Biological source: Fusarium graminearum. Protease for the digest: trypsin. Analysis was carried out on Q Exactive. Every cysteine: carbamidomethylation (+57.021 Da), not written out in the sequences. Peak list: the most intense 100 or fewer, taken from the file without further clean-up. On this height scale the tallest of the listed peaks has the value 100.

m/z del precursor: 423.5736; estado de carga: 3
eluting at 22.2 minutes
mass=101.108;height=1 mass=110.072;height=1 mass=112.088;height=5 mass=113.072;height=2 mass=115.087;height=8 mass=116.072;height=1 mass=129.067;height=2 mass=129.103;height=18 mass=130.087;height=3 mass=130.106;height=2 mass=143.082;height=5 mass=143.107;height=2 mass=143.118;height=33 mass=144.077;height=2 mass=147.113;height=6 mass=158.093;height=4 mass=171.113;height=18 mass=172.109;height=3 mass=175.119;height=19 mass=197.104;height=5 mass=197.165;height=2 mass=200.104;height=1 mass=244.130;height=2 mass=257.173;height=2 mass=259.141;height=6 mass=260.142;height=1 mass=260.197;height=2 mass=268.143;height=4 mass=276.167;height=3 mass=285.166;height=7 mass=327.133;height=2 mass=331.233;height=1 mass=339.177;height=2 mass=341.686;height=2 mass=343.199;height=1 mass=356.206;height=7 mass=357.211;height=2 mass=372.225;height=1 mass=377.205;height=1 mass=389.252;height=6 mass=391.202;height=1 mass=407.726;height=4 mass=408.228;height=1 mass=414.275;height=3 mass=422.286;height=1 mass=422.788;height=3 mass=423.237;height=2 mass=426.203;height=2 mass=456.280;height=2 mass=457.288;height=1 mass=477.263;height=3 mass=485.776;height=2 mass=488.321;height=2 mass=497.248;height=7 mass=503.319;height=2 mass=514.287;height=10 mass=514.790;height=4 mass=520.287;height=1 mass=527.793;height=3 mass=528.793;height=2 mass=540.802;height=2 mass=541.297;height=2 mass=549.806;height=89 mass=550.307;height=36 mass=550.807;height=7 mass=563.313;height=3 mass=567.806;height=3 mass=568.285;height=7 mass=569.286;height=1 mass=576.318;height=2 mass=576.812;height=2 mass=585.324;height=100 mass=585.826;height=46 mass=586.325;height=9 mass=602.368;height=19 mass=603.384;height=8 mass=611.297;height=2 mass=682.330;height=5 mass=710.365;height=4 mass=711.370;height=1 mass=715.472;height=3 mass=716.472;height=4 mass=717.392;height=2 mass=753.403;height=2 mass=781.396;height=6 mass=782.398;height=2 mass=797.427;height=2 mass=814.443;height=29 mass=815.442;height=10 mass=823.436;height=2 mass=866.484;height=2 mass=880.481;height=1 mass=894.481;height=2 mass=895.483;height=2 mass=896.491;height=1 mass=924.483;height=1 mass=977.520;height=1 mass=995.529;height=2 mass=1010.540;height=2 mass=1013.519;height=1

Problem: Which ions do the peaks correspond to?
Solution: 175.12 -> y1 +R, 276.17 -> y2 +T, 389.25 -> y3 +L, 488.32 -> y4 +V, 602.37 -> y5 +N, 717.39 -> y6 +D, 814.44 -> y7 +P, 407.73 -> y7 2+, 485.78 -> y8 2+ +R, 514.29 -> y9 2+ +G, 549.81 -> y10 2+ +A, 585.32 -> y11 2+ +A, 171.11 -> b2 +VA, 781.40 -> b8, 391.20 -> b8 2+, 158.09 -> y1-NH3, 259.14 -> y2-NH3, 372.23 -> y3-NH3, 477.26 -> y8-NH3 2+, 1010.54 -> y9-NH3, 540.80 -> y10-H2O 2+, 541.30 -> y10-NH3 2+, 576.32 -> y11-H2O 2+, 576.81 -> y11-NH3 2+, 143.12 -> a2, 753.40 -> a8, 115.09 -> AA-CO internal, 129.07 -> AG internal, 143.08 -> AA internal, 200.10 -> AAG internal, 285.17 -> AGR internal, 327.13 -> PDN internal, 356.21 -> AAGR internal, 426.20 -> PDNV internal, 112.09 -> Imm-R-NH3, 260.14 -> y2-NH3 iso1, 357.21 -> AAGR internal iso1, 408.23 -> y7 2+ iso1, 514.79 -> y9 2+ iso1, 550.31 -> y10 2+ iso1, 550.81 -> y10 2+ iso2, 585.83 -> y11 2+ iso1, 586.33 -> y11 2+ iso2, 782.40 -> b8 iso1, 815.44 -> y7 iso1

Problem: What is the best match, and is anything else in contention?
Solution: VAAGRPDNVLTR (near certain, 99%)

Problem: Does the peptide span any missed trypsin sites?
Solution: The peptide contains none.